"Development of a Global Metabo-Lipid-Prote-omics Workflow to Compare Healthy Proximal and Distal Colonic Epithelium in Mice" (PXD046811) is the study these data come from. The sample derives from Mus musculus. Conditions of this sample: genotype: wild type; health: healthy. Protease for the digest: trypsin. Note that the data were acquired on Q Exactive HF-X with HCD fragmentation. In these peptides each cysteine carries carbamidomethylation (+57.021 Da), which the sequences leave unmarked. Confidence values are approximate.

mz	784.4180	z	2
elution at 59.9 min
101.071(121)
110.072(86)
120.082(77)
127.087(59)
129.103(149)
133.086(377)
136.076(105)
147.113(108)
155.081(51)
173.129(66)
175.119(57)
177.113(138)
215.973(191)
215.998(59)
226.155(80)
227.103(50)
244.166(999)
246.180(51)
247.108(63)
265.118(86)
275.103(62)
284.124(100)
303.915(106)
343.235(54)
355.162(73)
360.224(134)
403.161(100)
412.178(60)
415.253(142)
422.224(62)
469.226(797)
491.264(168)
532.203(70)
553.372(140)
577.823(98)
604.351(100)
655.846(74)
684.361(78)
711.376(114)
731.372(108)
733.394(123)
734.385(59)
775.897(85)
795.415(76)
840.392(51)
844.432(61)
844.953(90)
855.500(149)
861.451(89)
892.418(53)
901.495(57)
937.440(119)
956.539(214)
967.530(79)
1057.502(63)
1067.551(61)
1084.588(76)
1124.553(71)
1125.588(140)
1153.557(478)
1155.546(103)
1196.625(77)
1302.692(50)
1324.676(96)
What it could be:
#1 SLGPEQTSSQPLVPK 0.99
Modifications: none
Calculated monoisotopic mass: 1566.8253 Da
Precursor error: -2.5 ppm
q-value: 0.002
Specificity: one end was not made by the enzyme
Residues whose order the peaks leave open: S1-L2, P4-Q6, S8-Q10, P11-L12
Fragment matches:
147.11: y1
244.17: y2
343.24: y3
553.37: y5
855.50: y8
956.54: y9
655.85: y12 2+
684.36: y13 2+
1324.68: b13
129.10: y1-H2O
226.16: y2-H2O
1196.63: y11-NH3
173.13: a2
284.12: internal GPE
355.16: internal PEQ
101.07: Imm-Q